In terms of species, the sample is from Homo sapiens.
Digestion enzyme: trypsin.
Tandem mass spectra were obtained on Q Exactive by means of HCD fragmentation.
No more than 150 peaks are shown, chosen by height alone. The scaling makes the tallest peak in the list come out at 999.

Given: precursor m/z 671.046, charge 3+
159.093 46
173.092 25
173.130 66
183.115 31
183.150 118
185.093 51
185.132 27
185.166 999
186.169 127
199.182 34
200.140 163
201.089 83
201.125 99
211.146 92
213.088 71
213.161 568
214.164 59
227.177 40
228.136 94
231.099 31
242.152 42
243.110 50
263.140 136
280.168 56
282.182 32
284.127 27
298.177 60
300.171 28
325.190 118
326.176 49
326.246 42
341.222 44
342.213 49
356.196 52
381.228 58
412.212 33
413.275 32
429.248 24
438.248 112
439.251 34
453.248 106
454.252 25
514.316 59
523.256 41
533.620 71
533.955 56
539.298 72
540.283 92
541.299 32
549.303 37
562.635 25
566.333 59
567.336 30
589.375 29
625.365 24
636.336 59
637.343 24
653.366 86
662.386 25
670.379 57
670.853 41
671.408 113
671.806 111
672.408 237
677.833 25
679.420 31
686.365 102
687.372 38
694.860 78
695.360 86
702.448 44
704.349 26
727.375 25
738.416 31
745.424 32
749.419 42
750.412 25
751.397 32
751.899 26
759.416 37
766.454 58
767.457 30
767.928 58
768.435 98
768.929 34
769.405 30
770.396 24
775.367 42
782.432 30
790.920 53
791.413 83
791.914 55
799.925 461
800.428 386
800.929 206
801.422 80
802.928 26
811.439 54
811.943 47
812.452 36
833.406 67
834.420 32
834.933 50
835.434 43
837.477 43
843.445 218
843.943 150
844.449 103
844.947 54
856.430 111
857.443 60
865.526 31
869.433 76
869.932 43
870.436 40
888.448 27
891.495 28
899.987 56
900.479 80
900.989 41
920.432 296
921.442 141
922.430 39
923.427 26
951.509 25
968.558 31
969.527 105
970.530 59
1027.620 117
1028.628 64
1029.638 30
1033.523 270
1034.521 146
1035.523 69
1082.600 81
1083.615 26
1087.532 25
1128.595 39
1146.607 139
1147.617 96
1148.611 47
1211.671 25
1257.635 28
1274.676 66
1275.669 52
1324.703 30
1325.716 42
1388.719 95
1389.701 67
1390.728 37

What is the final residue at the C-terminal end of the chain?
K (lysine).

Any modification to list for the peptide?
Yes, namely oxidation on M12.

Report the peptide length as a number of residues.
18 residues in total.

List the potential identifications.
1. LVISPLNQLLSM[+15.9949]FTGPHK, probability 0.99

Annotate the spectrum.
173.130 (int IS-CO), 183.115 (int IS-H2O), 183.150 (int PL-CO), 185.093 (int SP), 185.166 (a2+), 186.169 (a2+ iso1), 199.182 (int LL-CO), 200.140 (int LN-CO), 201.125 (int IS), 211.146 (int PL), 213.161 (b2+), 214.164 (b2+ iso1), 227.177 (int LL), 228.136 (int LN), 242.152 (int QL), 243.110 (int NQ), 280.168 (int ISP-H2O), 298.177 (int ISP), 325.190 (int PLN), 326.246 (b3+), 356.196 (int LNQ), 381.228 (y3+), 413.275 (b4+), 438.248 (y4+), 439.251 (y4+ iso1), 453.248 (int PLNQ), 454.252 (int PLNQ iso1), 539.298 (y5+), 562.635 (y15+++), 566.333 (int PLNQL), 567.336 (int PLNQL iso1), 679.420 (int PLNQLL), 686.365 (y6+), 687.372 (y6+ iso1), 694.860 (y12++), 695.360 (y12++ iso1), 751.397 (y13++), 751.899 (y13++ iso1), 767.928 (y14-CH4SO++), 768.435 (y14-CH4SO++ iso1), 769.405 (y7-CH4SO+), 790.920 (y14-H2O++), 791.413 (y14-NH3++), 791.914 (y14-NH3++ iso1), 799.925 (y14++), 800.428 (y14++ iso1), 800.929 (y14++ iso2), 833.406 (y7+), 834.933 (y15-NH3++), 835.434 (y15-NH3++ iso1), 843.445 (y15++), 843.943 (y15++ iso1), 844.449 (y15++ iso2), 844.947 (y15++ iso3), 865.526 (b8+), 899.987 (y16++), 920.432 (y8+), 921.442 (y8+ iso1), 969.527 (y9-CH4SO+), 970.530 (y9-CH4SO+ iso1), 1033.523 (y9+), 1034.521 (y9+ iso1), 1035.523 (y9+ iso2), 1128.595 (y10-H2O+), 1146.607 (y10+), 1147.617 (y10+ iso1), 1148.611 (y10+ iso2), 1257.635 (y11-NH3+), 1274.676 (y11+), 1275.669 (y11+ iso1), 1388.719 (y12+)